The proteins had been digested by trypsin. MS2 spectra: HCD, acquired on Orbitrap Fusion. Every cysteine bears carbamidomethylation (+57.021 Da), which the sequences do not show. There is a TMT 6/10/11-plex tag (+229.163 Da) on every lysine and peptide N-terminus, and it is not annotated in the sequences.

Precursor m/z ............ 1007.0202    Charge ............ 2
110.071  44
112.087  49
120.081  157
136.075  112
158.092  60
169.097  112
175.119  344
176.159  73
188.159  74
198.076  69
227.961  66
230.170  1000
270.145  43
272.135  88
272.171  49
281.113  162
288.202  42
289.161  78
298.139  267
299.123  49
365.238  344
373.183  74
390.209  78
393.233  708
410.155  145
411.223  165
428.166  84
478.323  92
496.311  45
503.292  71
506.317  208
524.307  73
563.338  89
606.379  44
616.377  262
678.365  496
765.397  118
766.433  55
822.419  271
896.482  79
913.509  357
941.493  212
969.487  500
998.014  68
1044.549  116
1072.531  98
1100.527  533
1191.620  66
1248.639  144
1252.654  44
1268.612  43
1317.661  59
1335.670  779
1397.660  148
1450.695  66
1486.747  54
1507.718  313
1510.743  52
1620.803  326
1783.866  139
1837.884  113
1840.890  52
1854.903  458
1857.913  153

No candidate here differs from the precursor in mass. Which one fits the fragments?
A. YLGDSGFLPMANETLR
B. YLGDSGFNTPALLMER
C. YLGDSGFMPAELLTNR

Answer: C

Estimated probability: 99%
Explained peaks: 112.09 -> imm. R-NH3, 120.08 -> imm. F, 136.08 -> imm. Y, 158.09 -> y1-NH3, 169.10 -> internal PA, 175.12 -> y1, 230.17 -> intact tag, 272.14 -> y2-NH3, 289.16 -> y2, 298.14 -> internal PAE, 365.24 -> a1, 373.18 -> y3-NH3, 390.21 -> y3, 393.23 -> b1, 411.22 -> internal PAEL, 478.32 -> a2, 503.29 -> y4, 506.32 -> b2, 524.31 -> internal PAELL, 563.34 -> b3, 616.38 -> y5, 678.37 -> b4, 765.40 -> b5, 822.42 -> b6, 896.48 -> y8-NH3, 913.51 -> y8, 941.49 -> a7, 969.49 -> b7, 998.01 -> p-H2O^2, 1044.55 -> y9, 1072.53 -> a8, 1100.53 -> b8, 1191.62 -> y10, 1248.64 -> y11, 1268.61 -> b10, 1317.66 -> y12-H2O, 1335.67 -> y12, 1397.66 -> b11, 1450.70 -> y13, 1507.72 -> y14, 1510.74 -> b12, 1620.80 -> y15